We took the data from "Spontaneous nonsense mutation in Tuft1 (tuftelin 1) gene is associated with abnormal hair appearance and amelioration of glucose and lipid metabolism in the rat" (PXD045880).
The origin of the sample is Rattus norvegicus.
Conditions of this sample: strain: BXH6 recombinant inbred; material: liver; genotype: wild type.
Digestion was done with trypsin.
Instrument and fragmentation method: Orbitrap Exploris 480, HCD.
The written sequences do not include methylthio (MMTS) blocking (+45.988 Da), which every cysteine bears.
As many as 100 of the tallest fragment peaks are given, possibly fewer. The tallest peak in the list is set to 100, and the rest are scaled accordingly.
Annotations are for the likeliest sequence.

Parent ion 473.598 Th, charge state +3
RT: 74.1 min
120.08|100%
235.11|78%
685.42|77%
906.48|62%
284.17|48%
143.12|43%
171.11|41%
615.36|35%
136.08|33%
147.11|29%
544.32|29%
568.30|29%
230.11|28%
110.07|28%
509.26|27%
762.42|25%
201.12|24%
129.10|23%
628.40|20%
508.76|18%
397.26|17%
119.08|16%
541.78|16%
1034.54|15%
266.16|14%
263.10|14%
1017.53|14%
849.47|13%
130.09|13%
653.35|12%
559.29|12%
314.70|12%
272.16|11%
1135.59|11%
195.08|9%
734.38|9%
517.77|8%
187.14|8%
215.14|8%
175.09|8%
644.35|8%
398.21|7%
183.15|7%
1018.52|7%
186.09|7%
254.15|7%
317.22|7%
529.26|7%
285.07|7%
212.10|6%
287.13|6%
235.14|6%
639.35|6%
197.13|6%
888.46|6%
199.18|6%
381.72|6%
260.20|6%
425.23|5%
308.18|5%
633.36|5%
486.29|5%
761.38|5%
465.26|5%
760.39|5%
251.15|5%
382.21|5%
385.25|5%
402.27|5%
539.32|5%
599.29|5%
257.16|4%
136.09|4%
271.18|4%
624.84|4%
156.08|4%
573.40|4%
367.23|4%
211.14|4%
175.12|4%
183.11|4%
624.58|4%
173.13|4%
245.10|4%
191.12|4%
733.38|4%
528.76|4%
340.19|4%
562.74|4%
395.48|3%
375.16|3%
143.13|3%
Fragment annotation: 147.11: y1; 284.17: y2; 397.26: y3; 544.32: y4; 615.36: y5; 308.18: y5^2; 762.42: y6; 381.72: y6^2; 849.47: y7; 425.23: y7^2; 906.48: y8; 1034.54: y9; 517.77: y9^2; 568.30: y10^2; 624.84: y11^2; 653.35: y12^2; 171.11: b2; 385.25: b4; 1135.59: b11; 129.10: y1-H2O; 130.09: y1-NH3; 266.16: y2-H2O; 888.46: y8-H2O; 1017.53: y9-NH3; 508.76: y9-H2O^2; 509.26: y9-NH3^2; 559.29: y10-H2O^2; 644.35: y12-H2O^2; 367.23: b4-H2O; 639.35: b7-H2O; 143.12: a2; 186.09: int QG; 187.14: int LT-CO; 197.13: int LT-H2O; 212.10: int TQ-H2O; 215.14: int LT; 230.11: int TQ; 235.11: int SF; 251.15: int IH; 254.15: int GLT-H2O; 272.16: int GLT; 287.13: int TQG; 110.07: H immonium; 120.08: F immonium
Best match: LGLTQGSFAFIHK
ID confidence: very strong, 99%
Modified residues: none
Molecular formula: C67H103N17O17
Theoretical neutral mass: 1417.7718 Da
Protein's organism: Rattus norvegicus